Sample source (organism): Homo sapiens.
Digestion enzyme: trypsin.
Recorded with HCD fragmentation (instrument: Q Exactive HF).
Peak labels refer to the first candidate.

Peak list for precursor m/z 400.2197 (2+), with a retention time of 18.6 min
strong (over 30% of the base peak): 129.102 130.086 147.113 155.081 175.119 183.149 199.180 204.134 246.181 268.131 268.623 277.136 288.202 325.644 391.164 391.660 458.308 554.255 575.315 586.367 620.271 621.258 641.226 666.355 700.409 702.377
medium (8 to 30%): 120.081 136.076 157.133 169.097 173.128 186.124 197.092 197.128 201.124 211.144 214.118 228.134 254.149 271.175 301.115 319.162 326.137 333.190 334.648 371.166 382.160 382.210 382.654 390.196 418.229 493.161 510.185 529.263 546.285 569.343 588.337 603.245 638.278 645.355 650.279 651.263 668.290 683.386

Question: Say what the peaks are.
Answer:
129.102 → y1-H2O
130.086 → y1-NH3
147.113 → y1
155.081 → b2
246.181 → y2
254.149 → b3
301.115 → int(QGD)
382.210 → b4
418.229 → y4
529.263 → y5-NH3
546.285 → y5
554.255 → b6
645.355 → y6
702.377 → y7

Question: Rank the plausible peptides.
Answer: PGVQGDVK 99%

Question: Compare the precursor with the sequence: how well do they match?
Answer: Referenced to the computed m/z of 400.2191, the error is +1.6 ppm.

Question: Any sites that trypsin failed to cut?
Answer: None.